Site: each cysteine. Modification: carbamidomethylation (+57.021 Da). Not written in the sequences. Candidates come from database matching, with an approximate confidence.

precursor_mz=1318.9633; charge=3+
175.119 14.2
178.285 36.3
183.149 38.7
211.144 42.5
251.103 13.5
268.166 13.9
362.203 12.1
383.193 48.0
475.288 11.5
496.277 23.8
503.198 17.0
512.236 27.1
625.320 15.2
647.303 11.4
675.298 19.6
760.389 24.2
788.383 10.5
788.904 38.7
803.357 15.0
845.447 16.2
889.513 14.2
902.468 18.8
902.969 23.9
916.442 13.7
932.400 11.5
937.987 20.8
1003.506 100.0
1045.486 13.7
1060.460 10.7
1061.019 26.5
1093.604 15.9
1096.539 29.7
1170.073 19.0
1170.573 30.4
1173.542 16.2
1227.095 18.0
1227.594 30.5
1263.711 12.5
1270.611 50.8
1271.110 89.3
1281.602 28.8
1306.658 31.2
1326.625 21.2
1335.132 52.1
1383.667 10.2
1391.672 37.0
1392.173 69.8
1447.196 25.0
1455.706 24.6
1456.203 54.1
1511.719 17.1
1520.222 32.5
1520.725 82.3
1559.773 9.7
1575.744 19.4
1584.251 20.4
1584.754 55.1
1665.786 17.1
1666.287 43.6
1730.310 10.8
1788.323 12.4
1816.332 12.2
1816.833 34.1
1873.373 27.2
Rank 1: LPLGDEYQEQLESNFADMANIGGRPGGAITAGCFLSR
Confidence: 99%
Alternative assignments: none in contention
Modified residues: only the fixed ones
Calculated mass: 3953.8676 Da
Explained intensity: 85%
Organism: Escherichia coli
Precursor neutral mass: 3953.868 Da
Order taken from the database: L1-P2, G4-D5, G23-R24, P25-S36
Explained peaks: 175.12: y1; 1306.66: y13; 760.39: y15++; 788.90: y16++; 845.45: y17++; 902.47: y18++; 937.99: y19++; 1003.51: y20++; 1061.02: y21++; 1096.54: y22++; 1170.07: y23++; 1227.10: y24++; 1270.61: y25++; 1335.13: y26++; 1391.67: y27++; 1455.71: y28++; 1520.22: y29++; 1584.25: y30++; 1665.79: y31++; 1730.31: y32++; 1816.33: y34++; 211.14: b2; 496.28: b5; 625.32: b6; 788.38: b7; 916.44: b8; 1045.49: b9; 1173.54: b10; 1559.77: y16-NH3; 1326.63: y26-NH3++; 1447.20: y28-NH3++; 1511.72: y29-NH3++; 1575.74: y30-NH3++; 1816.83: b16-H2O; 183.15: a2; 268.17: PLG internal; 383.19: PLGD internal; 512.24: PLGDE internal; 675.30: PLGDEY internal; 902.97: y18++ isotope; 1170.57: y23++ isotope; 1227.59: y24++ isotope; 1271.11: y25++ isotope; 1392.17: y27++ isotope; 1456.20: y28++ isotope; 1520.73: y29++ isotope; 1584.75: y30++ isotope; 1666.29: y31++ isotope

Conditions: The specimen is from Escherichia coli. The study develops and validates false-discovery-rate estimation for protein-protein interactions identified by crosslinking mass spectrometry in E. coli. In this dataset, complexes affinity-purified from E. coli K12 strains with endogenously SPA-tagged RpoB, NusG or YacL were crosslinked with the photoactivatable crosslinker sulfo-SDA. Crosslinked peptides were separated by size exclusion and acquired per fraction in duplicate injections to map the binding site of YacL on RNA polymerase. The peptides result from digestion with trypsin. The mass spectrometer used for acquisition was Orbitrap Fusion Lumos.